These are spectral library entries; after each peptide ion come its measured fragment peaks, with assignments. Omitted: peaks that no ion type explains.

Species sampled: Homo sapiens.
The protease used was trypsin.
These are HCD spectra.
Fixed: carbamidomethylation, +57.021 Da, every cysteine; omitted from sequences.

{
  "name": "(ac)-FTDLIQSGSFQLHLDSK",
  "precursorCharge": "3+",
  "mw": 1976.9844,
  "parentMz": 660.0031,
  "masses": [101.071, 120.081, 129.103, 147.113, 162.092, 201.124, 216.100, 217.084, 229.118, 234.146, 242.151, 263.140, 273.124, 291.135, 330.169, 349.173, 366.181, 388.150, 406.162, 462.256, 479.263, 491.256, 519.247, 599.314, 632.337, 665.333, 712.403, 987.536, 1113.564, 1131.581, 1218.615, 1346.678],
  "heights": [15, 23, 5, 13, 100, 11, 5, 7, 18, 33, 8, 24, 10, 17, 15, 20, 5, 19, 78, 18, 5, 8, 32, 19, 6, 23, 12, 12, 6, 12, 32, 12],
  "ion": ["immonium Q", "immonium F", "y1-H2O", "y1", "a1", "internal DL-CO", "internal QS", "internal TD", "internal DL", "y2", "internal IQ", "a2", "b2-H2O", "b2", "internal TDL", "y3", "internal HLD", "b3-H2O", "b3", "y4", "internal LHLD", "a4", "b4", "y5", "b5", "y12-NH3(2+)", "y6", "y8", "y10-H2O", "y10", "y11", "y12"]
}
Confidence: high, 99%